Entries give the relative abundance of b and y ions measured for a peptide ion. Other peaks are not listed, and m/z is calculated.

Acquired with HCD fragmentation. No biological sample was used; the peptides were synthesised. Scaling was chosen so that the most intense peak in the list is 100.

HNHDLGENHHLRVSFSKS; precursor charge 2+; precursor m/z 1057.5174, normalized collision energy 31
234.145  6% y2
252.109  100% b2
389.168  10% b3
468.245  5% y4
504.195  42% b4
555.277  10% y5
617.279  13% b5
674.300  5% b6
730.848  7% b12 2+
803.343  12% b7
805.924  7% y14 2+
810.447  18% y7
863.437  8% y15 2+
917.386  14% b8
923.531  22% y8
931.966  23% y16 2+
988.988  18% y17 2+
1004.996  16% b17 2+
1054.445  7% b9
1060.590  30% y9

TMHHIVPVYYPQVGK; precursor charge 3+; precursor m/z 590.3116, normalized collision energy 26
204.134  6% y2
264.661  6% y5 2+
303.203  6% y3
310.652  8% b5 2+
346.192  25% y6 2+
360.187  42% b6 2+
370.154  5% b3
408.713  45% b7 2+
427.724  1% y7 2+
431.261  2% y4
458.247  16% b8 2+
507.213  20% b4
525.785  100% y9 2+
528.314  77% y5
539.779  13% b9 2+
575.319  2% y10 2+
620.297  43% b5
621.310  14% b10 2+
691.377  37% y6
719.366  88% b6
768.920  4% y13 2+
854.441  80% y7
915.487  19% b8
953.509  13% y8
1050.562  40% y9
1078.550  10% b9
1241.614  1% b10

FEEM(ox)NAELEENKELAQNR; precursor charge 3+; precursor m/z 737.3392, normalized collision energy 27
175.119  14% y1
277.118  91% b2
289.162  8% y2
406.161  22% b3
486.765  11% y8 2+
488.258  32% y4
551.286  15% y9 2+
553.196  10% b4
601.342  21% y5
615.807  24% y10 2+
672.349  47% y11 2+
730.384  28% y6
736.871  41% y12 2+
772.389  33% y13 2+
829.411  50% y14 2+
902.928  37% y15 2+
967.450  100% y16 2+
1031.971  13% y17 2+
1101.565  9% y9

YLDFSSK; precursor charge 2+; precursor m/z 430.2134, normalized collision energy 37
147.113  44% y1
234.145  100% y2
321.177  94% y3
468.245  61% y4
583.272  61% y5
696.356  28% y6

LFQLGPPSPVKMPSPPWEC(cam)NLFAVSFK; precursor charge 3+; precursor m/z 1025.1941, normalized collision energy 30
147.113  14% y1
261.160  32% b2
276.163  3% y5 2+
294.181  16% y2
381.213  45% y3
389.218  87% b3
480.282  22% y4
502.302  10% b4
551.319  25% y5
559.324  12% b5
656.377  1% b6
698.387  16% y6
749.363  10% y12 2+
797.890  100% y13 2+
811.471  7% y7
840.461  4% b8
889.932  1% y15 2+
925.514  6% y8
1019.500  9% y17 2+
1036.583  3% b10
1069.034  3% y18 2+
1085.545  17% y9
1117.560  10% y19 2+
1214.587  16% y10
1258.129  22% y22 2+
1286.640  16% y23 2+
1295.718  10% b12
1343.182  1% y24 2+
1400.667  7% y11
1479.803  17% b14
1497.719  12% y12
1594.772  10% y13
1778.857  6% y15

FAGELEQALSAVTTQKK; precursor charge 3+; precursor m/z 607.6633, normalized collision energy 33
147.113  12% y1
219.113  66% b2
275.208  19% y2
276.134  18% b3
303.184  2% y5 2+
352.719  6% y6 2+
388.237  4% y7 2+
403.266  12% y3
405.177  12% b4
431.753  10% y8 2+
488.295  5% y9 2+
504.314  24% y4
518.261  8% b5
523.814  5% y10 2+
587.843  13% y11 2+
605.362  62% y5
647.304  9% b6
652.364  17% y12 2+
704.430  34% y6
708.906  17% y13 2+
773.428  5% y14 2+
801.938  38% y15 2+
837.457  16% y16 2+
846.399  13% b8
862.499  100% y8
959.483  1% b9
975.583  48% y9
1046.620  40% y10
1174.679  17% y11
1303.722  9% y12
1416.806  1% y13

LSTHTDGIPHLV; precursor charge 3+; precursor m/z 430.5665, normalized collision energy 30
118.086  23% y1
201.123  16% b2
231.170  34% y2
368.229  21% y3
465.282  100% y4
494.764  46% y9 2+
530.265  28% b10 2+
545.288  26% y10 2+
588.804  52% y11 2+
635.388  8% y6
712.326  66% b7
750.414  10% y7
851.462  19% y8

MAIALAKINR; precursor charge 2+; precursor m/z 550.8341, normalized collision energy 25
175.119  10% y1
203.085  49% b2
289.162  9% y2
316.169  43% b3
357.735  8% y6 2+
387.206  51% b4
393.253  47% y7 2+
402.246  23% y3
449.795  100% y8 2+
485.314  35% y9 2+
500.290  18% b5
530.341  39% y4
571.327  10% b6
601.378  87% y5
699.422  3% b7
714.462  60% y6
785.499  69% y7
812.506  4% b8
898.583  21% y8
926.549  3% b9
969.620  6% y9

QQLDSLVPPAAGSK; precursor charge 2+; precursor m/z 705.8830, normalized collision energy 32
147.113  1% y1
234.145  1% y2
257.124  8% b2
291.166  3% y3
362.203  4% y4
370.208  3% b3
433.241  2% y5
530.293  8% y6
627.346  100% y7
726.414  12% y8
839.499  3% y9
926.531  5% y10
1041.557  5% y11
1154.642  4% y12

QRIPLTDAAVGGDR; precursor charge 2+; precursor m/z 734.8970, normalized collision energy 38
175.119  70% y1
285.167  51% b2
347.167  3% y3
398.251  10% b3
404.189  9% y4
412.735  8% b7 2+
448.253  5% b8 2+
503.257  7% y5
536.275  4% y11 2+
574.294  7% y6
608.388  4% b5
645.331  84% y7
670.868  6% y13 2+
760.358  12% y8
824.462  50% b7
861.406  21% y9
895.500  8% b8
966.537  16% b9
974.490  13% y10
1065.605  6% b10
1071.543  100% y11
1184.627  30% y12
1294.675  18% b13